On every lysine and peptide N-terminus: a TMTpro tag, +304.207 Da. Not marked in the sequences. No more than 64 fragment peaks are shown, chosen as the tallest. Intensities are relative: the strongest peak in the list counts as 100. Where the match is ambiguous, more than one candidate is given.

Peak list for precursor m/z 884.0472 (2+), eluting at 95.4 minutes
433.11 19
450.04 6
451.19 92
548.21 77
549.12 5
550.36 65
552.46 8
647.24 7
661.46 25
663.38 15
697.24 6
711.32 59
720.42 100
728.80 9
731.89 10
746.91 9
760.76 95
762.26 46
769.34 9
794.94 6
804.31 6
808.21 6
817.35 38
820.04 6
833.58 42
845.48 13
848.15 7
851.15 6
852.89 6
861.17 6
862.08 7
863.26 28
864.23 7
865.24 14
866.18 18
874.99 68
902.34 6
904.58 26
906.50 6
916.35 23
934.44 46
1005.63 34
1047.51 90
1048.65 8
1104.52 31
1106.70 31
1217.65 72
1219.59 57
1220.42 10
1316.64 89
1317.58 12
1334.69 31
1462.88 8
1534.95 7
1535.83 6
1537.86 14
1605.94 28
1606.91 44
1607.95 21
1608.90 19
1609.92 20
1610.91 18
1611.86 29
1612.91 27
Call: QDLTTALGLVK (prob. 99%)
Modifications: only the fixed ones
Chemical formula: C67[13C]14H141N15[15N]4O23
Calculated mass: 1766.0799 Da
Explained intensity: 66%
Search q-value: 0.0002
Species: Homo sapiens
Ion assignments:
m/z 433.11: b1
m/z 451.19: y1
m/z 548.21: b2
m/z 549.12: b2 M+1
m/z 550.36: y2
m/z 661.46: b3
m/z 663.38: y3
m/z 720.42: y4
m/z 762.26: b4
m/z 833.58: y5
m/z 845.48: b5-H2O
m/z 863.26: b5
m/z 864.23: b5 M+1
m/z 874.99: precursor-H2O 2+
m/z 904.58: y6
m/z 906.50: a6
m/z 916.35: b6-H2O
m/z 934.44: b6
m/z 1005.63: y7
m/z 1047.51: b7
m/z 1048.65: b7 M+1
m/z 1104.52: b8
m/z 1106.70: y8
m/z 1217.65: b9
m/z 1219.59: y9
m/z 1220.42: y9 M+1
m/z 1316.64: b10
m/z 1317.58: b10 M+1
m/z 1334.69: y10

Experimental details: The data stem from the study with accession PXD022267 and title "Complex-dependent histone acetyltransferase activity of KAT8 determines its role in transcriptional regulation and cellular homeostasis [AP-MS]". Sampled organism(s): Homo sapiens. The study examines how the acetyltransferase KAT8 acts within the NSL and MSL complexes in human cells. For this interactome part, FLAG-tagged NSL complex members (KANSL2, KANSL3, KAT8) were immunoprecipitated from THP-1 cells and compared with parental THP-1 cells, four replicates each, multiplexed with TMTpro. Experimental condition: strain: THP-1; material: cells, anti-FLAG immunoprecipitate; treatment: anti-FLAG pull-down; mixed bait: parental, FLAG-KANSL2, FLAG-KANSL3, FLAG-KAT8. The enzyme used for digestion was trypsin. Fragment spectra were generated by CID and measured on Orbitrap Fusion Lumos. MS2 resolution: low (0.5 m/z tolerance).